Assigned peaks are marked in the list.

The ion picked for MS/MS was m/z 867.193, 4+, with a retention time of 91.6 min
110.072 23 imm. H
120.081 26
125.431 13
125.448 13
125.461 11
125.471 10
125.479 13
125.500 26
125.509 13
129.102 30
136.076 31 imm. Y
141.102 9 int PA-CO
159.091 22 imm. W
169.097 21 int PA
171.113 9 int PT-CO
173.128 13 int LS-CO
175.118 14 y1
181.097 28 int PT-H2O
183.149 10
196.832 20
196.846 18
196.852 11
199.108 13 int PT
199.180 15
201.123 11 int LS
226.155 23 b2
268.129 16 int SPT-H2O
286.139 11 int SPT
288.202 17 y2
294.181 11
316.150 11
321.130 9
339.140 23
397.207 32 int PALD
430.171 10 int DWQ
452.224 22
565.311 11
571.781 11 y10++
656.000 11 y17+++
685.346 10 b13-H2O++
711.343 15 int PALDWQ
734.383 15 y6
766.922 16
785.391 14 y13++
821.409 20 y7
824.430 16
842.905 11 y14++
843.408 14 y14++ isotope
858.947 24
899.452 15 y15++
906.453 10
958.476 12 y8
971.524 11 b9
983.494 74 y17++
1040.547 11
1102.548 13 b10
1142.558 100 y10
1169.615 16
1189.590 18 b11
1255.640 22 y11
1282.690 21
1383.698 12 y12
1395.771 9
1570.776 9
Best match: PKPLSPTSYMSPTLPALDWQLPSHSGPYELR
Confidence: confident, 99%
Competing matches: none in contention
Formula: C159H241N39O46S | Calculated mass: 3464.7439 Da | Cleavages seen: 16 of 30 | Order not fixed by the main ion series: P1-K2, P3-Y9, P12-L14, P15-A16, P22-S23, G26-E29

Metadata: The biological material was derived from Homo sapiens. The sample: material: Burkitt lymphoma cells; extract: whole proteome; method: Q Exactive LC-MS/MS. Digest: trypsin. MS/MS fragmentation: HCD.